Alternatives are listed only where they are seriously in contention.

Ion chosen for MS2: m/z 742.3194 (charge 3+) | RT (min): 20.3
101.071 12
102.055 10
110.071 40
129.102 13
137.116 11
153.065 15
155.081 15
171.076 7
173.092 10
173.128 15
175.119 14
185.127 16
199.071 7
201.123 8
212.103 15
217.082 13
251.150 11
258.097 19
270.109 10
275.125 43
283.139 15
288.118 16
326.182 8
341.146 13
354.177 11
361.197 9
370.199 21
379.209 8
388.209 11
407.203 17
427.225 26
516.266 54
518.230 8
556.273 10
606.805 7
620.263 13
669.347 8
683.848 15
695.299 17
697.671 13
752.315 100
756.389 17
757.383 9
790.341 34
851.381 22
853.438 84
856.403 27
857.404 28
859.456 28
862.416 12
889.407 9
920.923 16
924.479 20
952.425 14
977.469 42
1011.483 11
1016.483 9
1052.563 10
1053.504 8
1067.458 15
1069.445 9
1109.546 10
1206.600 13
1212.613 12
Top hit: (ac)-AGNEKEEGETADTVGC(cam)C(cam)SLR (very low, 35%)
Fragment ions:
ion	m/z
y1	175.119
y5	695.299
y6	752.315
y7	851.381
y8	952.425
y9	1067.458
b2	171.076
b2-H2O	153.065
b10-H2O	1069.445
Imm-E	102.055

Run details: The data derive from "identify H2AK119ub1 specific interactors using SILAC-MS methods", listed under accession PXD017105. This sample is of Homo sapiens origin. Digested with trypsin. The instrument was Q Exactive, and the fragmentation method was HCD.